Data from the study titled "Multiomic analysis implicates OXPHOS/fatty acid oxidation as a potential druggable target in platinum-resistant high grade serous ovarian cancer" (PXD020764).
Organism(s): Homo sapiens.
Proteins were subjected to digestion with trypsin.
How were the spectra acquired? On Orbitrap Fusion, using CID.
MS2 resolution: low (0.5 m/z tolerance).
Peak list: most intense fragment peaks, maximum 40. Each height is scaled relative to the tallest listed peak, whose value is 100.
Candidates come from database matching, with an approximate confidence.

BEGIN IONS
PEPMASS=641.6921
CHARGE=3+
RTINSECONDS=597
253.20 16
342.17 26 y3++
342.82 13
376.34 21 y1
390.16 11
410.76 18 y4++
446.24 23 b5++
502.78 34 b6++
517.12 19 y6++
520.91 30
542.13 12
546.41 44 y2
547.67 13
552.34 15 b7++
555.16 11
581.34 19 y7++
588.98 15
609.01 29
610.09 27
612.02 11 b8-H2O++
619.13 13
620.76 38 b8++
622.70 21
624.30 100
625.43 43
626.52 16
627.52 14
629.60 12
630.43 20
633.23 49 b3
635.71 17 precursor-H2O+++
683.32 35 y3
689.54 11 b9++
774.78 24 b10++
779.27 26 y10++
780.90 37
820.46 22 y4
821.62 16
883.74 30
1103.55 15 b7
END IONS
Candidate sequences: {"(+229.16)-HHEEEIVHHK(+42.01)K(+229.16)": 0.99}
Modified residues: a TMT 6/10/11-plex tag on the N-terminus, acetylation on K10 and a TMT 6/10/11-plex tag on K11 | Molecular formula: C80[13C]8H137N23[15N]2O23 | Mass error: +0.9 ppm | Backbone bonds with an ion: 9 of 10 | Protein: ATPase inhibitor, mitochondrial (ATP5IF1, Q9UII2) | Order not shown by the fragments: H2-E3